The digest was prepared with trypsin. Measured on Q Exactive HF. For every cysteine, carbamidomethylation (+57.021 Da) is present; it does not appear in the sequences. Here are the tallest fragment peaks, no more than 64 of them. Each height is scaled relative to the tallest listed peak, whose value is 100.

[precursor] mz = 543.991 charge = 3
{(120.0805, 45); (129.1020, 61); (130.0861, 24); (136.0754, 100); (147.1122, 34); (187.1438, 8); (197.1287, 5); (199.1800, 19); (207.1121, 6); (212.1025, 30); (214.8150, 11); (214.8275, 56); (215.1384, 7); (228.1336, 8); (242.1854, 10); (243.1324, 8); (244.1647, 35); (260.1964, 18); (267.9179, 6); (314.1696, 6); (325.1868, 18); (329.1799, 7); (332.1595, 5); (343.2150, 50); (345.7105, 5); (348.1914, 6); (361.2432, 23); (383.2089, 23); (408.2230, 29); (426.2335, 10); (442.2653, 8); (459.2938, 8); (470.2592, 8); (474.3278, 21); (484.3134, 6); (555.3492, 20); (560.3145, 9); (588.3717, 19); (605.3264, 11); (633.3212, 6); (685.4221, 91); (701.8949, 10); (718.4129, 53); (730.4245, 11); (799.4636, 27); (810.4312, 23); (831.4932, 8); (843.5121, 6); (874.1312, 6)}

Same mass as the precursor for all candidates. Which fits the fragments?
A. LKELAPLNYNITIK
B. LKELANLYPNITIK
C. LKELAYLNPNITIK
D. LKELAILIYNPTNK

C (LKELAYLNPNITIK).

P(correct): 0.99
Assigned peaks: 129.1020 [y1-H2O], 130.0861 [y1-NH3], 136.0754 [immonium Y], 147.1122 [y1], 187.1438 [IT-CO internal], 197.1287 [IT-H2O internal], 212.1025 [NP internal], 215.1384 [IT internal], 228.1336 [LN internal], 242.1854 [b2], 243.1324 [EL internal], 260.1964 [y2], 314.1696 [ELA internal], 325.1868 [LNP internal], 329.1799 [NIT internal], 343.2150 [y6^2], 348.1914 [LAY internal], 361.2432 [y3], 426.2335 [PNIT internal], 442.2653 [KELA internal], 474.3278 [y4], 484.3134 [b4], 555.3492 [b5], 588.3717 [y5], 685.4221 [y6], 718.4129 [b6], 799.4636 [y7], 831.4932 [b7]